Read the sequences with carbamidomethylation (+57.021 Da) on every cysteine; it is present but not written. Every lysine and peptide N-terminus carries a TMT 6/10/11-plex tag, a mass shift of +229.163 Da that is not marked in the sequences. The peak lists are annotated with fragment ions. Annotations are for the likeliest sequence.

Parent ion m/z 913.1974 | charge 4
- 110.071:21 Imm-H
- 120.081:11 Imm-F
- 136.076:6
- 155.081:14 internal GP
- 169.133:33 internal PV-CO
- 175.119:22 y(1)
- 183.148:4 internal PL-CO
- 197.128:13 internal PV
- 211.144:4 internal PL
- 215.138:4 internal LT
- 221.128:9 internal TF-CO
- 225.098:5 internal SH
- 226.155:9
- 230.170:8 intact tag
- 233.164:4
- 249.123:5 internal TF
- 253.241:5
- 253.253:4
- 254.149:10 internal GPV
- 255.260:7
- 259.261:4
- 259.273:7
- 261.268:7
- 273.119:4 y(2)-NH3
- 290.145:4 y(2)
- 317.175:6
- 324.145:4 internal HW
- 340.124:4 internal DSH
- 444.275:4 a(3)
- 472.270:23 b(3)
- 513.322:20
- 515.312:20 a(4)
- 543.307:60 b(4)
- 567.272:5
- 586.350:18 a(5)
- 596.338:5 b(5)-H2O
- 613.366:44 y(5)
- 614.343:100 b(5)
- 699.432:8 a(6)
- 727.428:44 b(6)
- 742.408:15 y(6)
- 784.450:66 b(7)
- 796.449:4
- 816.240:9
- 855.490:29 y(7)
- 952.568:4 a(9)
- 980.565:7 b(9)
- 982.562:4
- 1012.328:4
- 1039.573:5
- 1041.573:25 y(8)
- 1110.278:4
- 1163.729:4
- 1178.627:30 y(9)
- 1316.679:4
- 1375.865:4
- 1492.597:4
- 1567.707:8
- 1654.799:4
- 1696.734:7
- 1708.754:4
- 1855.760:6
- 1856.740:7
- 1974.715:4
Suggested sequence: GANAAIGPVLTFLDSHCECNDHWLEPLLDR, probability 90%
Modified residues: only the fixed ones
Chemical formula: C157[13C]4H246N43[15N]O49S2
Precursor error: -1.4 ppm
Share of listed intensity explained: 80%
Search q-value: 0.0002
From protein: Polypeptide N-acetylgalactosaminyltransferase (MGAL_10B045222, A0A8B6CLX0)
Protein positions: 230-259

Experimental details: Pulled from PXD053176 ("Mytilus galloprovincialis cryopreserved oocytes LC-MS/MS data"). Origin (species): Mytilus galloprovincialis. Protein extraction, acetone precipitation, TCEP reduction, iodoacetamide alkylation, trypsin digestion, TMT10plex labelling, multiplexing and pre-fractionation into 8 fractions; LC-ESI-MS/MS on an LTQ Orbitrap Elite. Recorded for this sample: material: oocytes; multiplexed conditions: seawater control, DMSO 1.5 M, ethylene glycol 1.5 M, each cryoprotectant with flash freezing or monitored slow freezing; fraction: 5. The proteins had been digested by trypsin. The instrument used was LTQ Orbitrap Elite.